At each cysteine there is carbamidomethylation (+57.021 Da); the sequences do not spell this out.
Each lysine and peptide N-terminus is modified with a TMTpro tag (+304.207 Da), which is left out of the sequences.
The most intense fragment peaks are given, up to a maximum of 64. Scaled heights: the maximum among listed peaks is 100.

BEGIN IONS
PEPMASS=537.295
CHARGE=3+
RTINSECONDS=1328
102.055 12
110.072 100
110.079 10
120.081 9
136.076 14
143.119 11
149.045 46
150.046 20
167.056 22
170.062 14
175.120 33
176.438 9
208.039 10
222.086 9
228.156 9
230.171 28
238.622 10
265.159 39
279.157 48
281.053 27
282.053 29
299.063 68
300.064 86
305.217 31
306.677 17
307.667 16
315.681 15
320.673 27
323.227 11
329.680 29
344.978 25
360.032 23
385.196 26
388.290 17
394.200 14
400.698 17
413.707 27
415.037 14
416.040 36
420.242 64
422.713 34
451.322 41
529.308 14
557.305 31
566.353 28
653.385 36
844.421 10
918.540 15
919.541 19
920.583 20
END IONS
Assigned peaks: 451.322 (y1 +K); 566.353 (y2 +D); 653.385 (y3 +S); 420.242 (b1 +D); 557.305 (b2 +H); 279.157 (b2(2+)); 329.680 (b3(2+) +T); 394.200 (b4(2+) +E); 844.421 (b5 +G); 422.713 (b5(2+)); 320.673 (b3-H2O(2+)); 385.196 (b4-H2O(2+)); 413.707 (b5-H2O(2+)); 529.308 (a2); 102.055 (imm(E)); 110.072 (imm(H)); 305.217 (whole tag)
Peptide candidates:
1. DHTEGLSDK	very high
Molecular formula: C56[13C]14H114N14[15N]4O24
Share of listed intensity explained: 43%
Bonds covered: 8 of 8
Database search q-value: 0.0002
Source protein: Methylmalonic aciduria type A homolog, mitochondrial (Mmaa, Q8C7H1)
Neutral mass: 1608.863 Da
Order taken from the database: none

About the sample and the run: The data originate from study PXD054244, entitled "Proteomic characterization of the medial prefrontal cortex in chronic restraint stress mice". Species sampled: Mus musculus. Conditions of this sample: material: medial prefrontal cortex. Enzyme: trypsin. The spectra were recorded on Orbitrap Fusion Lumos.